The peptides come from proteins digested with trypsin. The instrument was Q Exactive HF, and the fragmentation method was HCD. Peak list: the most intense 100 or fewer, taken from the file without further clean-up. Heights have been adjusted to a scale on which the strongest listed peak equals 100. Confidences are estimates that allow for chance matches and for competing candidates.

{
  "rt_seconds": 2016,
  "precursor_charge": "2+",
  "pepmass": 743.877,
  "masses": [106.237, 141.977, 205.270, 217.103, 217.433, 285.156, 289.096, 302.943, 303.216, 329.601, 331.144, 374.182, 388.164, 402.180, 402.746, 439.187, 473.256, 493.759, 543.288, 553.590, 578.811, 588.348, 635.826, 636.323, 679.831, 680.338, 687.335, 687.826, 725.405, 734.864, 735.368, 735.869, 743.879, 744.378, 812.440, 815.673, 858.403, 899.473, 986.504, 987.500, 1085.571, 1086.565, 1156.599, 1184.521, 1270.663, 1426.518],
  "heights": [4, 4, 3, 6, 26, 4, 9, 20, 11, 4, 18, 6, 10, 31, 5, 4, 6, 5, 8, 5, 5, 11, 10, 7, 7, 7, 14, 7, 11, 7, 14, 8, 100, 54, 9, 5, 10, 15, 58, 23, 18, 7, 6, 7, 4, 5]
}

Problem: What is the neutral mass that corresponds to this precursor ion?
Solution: Computed: 1485.739 Da. Method: (m/z − 1.00728) × 2.

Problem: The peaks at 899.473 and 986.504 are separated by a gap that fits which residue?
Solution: The interval measures 87.031 and matches serine (S), residue mass 87.032.

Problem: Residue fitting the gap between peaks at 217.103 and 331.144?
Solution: Gap 114.041: asparagine (N), residue mass 114.043.

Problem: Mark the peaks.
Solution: b2 at 217.103, NAV internal at 285.156, CNA internal at 289.096, y2 at 303.216, b3 at 331.144, CNAV internal at 388.164, b4 at 402.180, y9++ at 493.759, y10++ at 543.288, y11++ at 578.811, y5 at 588.348, y12++ at 635.826, y12++ isotope at 636.323, y13++ at 687.335, y6 at 725.405, precursor-H2O++ at 734.864, precursor-NH3++ at 735.368, precursor-NH3++ isotope at 735.869, precursor++ at 743.879, precursor++ isotope at 744.378, y7 at 812.440, y8 at 899.473, y9 at 986.504, y9 isotope at 987.500, y10 at 1085.571, y10 isotope at 1086.565, y11 at 1156.599, b12 at 1184.521, y12 at 1270.663

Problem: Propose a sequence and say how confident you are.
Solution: ICNAVSSSHGLDRK, probability 0.99

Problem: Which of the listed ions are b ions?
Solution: b2, b3, b4 and b12.